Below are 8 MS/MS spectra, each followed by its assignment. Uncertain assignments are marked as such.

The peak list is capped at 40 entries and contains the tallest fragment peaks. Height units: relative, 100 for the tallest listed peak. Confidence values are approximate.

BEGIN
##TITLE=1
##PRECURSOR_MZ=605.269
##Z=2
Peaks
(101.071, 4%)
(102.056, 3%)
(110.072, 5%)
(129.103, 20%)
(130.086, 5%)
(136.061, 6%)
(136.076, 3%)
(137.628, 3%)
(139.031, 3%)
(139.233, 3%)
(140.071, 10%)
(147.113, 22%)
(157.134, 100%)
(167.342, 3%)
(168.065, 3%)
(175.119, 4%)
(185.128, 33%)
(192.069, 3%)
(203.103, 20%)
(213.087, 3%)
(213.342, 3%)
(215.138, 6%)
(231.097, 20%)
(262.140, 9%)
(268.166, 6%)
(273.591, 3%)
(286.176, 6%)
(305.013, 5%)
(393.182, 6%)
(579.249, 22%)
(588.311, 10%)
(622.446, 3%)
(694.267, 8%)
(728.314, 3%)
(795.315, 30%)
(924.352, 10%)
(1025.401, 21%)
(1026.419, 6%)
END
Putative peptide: unidentified

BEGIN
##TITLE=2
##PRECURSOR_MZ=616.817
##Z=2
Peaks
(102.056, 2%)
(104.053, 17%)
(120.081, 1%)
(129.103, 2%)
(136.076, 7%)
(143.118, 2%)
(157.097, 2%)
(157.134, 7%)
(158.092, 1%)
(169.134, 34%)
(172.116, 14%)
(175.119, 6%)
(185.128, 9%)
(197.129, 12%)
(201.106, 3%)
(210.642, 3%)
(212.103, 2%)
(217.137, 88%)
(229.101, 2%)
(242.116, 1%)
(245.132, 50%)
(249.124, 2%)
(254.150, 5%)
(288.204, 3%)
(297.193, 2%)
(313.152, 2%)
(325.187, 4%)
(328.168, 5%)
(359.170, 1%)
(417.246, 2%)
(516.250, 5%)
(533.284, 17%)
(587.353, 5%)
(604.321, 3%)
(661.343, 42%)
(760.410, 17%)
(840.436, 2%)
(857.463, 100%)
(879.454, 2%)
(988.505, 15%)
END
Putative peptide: MIMPVGAPNFR, probability 99%
Chemical formula: C55H89N15O13S2 | Calculated monoisotopic mass: 1231.6206 Da | Intensity explained: 87% | Protein's organism: Bacillus subtilis | Termini: one end was not made by the enzyme
Ions assigned: 857.463 y8, 217.137 a2, 245.132 b2, 661.343 y6, 169.134 int PV-CO, 104.053 imm M, 760.410 y7, 533.284 y4, 988.505 y9, 197.129 int PV, 175.119 y1, 328.168 int MPV, 254.150 int PVG, 325.187 int PVGA, 604.321 y5, 201.106 int MP-CO, 229.101 int MP, 840.436 y8-NH3, 129.103 int VG-CO, 157.097 int VG, 212.103 int PN, 359.170 int PNF, 120.081 imm F, 158.092 y1-NH3

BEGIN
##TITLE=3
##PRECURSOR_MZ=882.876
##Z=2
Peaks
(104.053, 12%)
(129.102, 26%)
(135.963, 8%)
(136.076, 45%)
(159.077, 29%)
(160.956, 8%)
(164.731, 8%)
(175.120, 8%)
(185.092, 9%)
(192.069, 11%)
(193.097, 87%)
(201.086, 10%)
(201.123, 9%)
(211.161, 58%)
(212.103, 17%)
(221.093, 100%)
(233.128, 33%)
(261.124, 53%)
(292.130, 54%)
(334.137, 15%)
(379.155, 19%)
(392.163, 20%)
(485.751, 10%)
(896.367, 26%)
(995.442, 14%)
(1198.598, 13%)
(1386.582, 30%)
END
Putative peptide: GYASPYMVTDSDKMEA, probability 90%
Chemical formula: C75H113N17O28S2 | Calculated monoisotopic mass: 1763.7382 Da | Intensity explained: 75% | Termini: one end was not made by the enzyme
Ions assigned: 221.093 b2, 193.097 a2, 292.130 b3, 261.124 int PY, 136.076 imm Y, 233.128 int PY-CO, 1386.582 y12, 159.077 int AS, 896.367 y8, 392.163 int PYM, 379.155 b4, 995.442 y9, 104.053 imm M, 201.086 y2-H2O, 201.123 int VT, 185.092 int SP

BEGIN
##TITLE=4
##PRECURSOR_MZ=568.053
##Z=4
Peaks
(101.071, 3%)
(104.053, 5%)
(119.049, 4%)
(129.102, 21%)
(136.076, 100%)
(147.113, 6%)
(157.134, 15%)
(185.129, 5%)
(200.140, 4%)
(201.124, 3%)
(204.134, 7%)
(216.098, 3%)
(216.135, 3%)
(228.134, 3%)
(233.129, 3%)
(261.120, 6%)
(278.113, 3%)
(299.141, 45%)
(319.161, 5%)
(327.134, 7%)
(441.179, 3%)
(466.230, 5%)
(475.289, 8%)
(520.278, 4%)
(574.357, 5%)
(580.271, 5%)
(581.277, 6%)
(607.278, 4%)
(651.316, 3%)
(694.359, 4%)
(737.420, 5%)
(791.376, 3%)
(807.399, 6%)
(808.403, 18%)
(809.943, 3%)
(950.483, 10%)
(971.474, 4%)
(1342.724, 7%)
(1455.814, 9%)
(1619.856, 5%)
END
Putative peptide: KYEVMYIIRPNIDE[+14.0157]ESKK, probability 10%; else KYEVMYIIRPNIDEE[+14.0157]SKK, probability 10%; else KYEVMYIIR[+14.0157]PNIDEESKK, probability 10%; else KYEVMYIIRPNID[+14.0157]EESKK, probability 5%
The fragments leave the site open.
Ions assigned (top candidate): 136.076 imm Y, 129.102 y1-H2O, 1455.814 y12, 1342.724 y11, 147.113 y1, 104.053 imm M, 520.278 b4, 651.316 b5, 809.943 y13²⁺

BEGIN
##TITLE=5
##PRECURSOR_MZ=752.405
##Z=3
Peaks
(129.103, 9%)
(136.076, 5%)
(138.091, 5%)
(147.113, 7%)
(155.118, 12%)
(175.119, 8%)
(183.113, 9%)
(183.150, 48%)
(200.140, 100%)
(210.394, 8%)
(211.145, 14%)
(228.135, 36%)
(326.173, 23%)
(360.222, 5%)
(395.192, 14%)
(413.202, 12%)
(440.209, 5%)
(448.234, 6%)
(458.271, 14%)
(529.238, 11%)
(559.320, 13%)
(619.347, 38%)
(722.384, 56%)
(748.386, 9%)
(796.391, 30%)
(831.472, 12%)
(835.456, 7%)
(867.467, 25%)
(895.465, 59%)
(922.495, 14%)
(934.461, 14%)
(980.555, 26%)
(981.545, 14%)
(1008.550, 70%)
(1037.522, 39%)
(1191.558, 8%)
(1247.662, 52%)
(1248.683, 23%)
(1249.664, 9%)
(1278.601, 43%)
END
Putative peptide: R[+14.0157]DDQPIGVIPIDSIYTPVSR, probability 35%; else RDD[+14.0157]QPIGVIPIDSIYTPVSR, probability 25%; else RD[+14.0157]DQPIGVIPIDSIYTPVSR, probability 25%
The fragments leave the site open.
Protein's organism: Bacillus subtilis
Ions assigned (top candidate): 1008.550 b9, 895.465 b8, 722.384 y6, 1247.662 y11, 183.150 int PI-CO, 1037.522 y9, 796.391 b7, 980.555 a9, 867.467 a8, 326.173 int PID, 458.271 y4, 211.145 int PI, 922.495 y8, 559.320 y5, 413.202 int PIDS, 529.238 b4, 175.119 y1, 835.456 y7, 448.234 b8²⁺, 136.076 imm Y

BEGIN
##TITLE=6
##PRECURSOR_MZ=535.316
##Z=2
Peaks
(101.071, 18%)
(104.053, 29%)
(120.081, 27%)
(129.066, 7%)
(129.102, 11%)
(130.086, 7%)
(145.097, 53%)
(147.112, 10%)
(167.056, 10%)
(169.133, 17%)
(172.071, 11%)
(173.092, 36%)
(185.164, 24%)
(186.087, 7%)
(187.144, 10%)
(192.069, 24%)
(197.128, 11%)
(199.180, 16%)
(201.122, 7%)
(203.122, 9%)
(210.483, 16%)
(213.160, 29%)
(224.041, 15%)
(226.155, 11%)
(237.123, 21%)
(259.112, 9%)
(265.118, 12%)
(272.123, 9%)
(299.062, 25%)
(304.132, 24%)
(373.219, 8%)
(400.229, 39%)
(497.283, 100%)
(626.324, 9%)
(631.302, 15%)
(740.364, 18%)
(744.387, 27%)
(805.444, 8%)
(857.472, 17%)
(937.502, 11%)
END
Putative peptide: not identified

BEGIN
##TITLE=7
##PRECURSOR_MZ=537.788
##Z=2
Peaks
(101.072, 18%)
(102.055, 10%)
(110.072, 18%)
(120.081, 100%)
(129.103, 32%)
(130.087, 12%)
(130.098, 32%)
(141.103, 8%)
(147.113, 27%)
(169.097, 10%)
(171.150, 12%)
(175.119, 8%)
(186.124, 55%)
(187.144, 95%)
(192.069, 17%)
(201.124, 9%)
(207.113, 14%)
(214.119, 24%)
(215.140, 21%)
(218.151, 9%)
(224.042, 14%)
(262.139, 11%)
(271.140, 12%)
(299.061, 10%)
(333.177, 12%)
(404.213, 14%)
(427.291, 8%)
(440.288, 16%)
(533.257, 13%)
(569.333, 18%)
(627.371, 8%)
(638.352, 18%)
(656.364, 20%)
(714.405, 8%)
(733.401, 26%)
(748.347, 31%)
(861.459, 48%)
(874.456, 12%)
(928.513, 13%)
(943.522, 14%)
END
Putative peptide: NVGAPQVAYR, probability 60%
Ions assigned: 186.124 a2, 861.459 y8, 733.401 y6, 214.119 b2, 101.072 imm Q, 271.140 b3, 175.119 y1

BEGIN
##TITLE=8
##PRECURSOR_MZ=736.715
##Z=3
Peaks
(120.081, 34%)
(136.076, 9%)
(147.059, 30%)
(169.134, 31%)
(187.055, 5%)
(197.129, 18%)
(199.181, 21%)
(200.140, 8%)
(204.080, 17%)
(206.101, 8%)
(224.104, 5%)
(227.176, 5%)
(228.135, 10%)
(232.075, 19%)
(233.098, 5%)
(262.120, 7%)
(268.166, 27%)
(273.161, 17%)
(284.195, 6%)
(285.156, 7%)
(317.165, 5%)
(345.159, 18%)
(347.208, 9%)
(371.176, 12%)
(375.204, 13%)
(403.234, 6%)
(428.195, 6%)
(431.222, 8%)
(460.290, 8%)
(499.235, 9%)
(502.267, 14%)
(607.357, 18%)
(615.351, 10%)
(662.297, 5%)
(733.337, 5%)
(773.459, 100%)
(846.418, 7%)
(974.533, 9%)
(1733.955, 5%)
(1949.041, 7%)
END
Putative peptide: EMAE[+14.0157]TLRDVIDSNIFVVSR, probability 20%; else EMAETLR[+14.0157]DVIDSNIFVVSR, probability 5%; else EMAETLRD[+14.0157]VIDSNIFVVSR, probability 5%
The fragments leave the site open.
Ions assigned (top candidate): 120.081 imm F, 607.357 y5, 974.533 y17²⁺, 460.290 y4, 233.098 a2, 1733.955 y15

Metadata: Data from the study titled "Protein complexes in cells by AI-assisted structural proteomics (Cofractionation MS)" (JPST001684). Derived from Bacillus subtilis subsp. subtilis str. 168. Proteolytic enzyme: trypsin. Instrument used: Q Exactive.